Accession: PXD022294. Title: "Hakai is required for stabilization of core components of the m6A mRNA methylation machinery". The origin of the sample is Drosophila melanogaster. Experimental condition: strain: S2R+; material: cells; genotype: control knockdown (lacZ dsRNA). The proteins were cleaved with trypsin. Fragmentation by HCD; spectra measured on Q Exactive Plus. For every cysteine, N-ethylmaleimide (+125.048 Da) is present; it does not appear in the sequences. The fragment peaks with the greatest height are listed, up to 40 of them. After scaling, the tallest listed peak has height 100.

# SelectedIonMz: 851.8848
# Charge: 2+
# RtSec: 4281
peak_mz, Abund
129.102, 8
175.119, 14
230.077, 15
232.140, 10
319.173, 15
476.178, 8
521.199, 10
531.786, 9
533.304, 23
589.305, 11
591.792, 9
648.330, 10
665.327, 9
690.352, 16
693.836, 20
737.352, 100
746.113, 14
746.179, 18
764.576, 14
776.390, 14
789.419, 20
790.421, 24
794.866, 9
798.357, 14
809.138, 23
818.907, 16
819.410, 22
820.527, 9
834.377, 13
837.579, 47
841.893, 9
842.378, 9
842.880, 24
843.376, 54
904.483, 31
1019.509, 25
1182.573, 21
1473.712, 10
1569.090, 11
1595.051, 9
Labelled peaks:
  175.119 y1
  230.077 b2
  232.140 y2
  319.173 y3
  521.199 b5
  533.304 y5
  591.792 y10++
  648.330 y6
  665.327 y11++
  693.836 y12++
  737.352 y13++
  776.390 y7
  794.866 y14++
  842.880 prec-H2O++
  843.376 prec-NH3++
  904.483 y8
  1019.509 y9
  1182.573 y10
ID: NDSGFYDKQDTISGR [0.99]
Modifications: none; Monoisotopic mass: 1701.7594 Da; Precursor error: -2.6 ppm; Matched intensity: 55%; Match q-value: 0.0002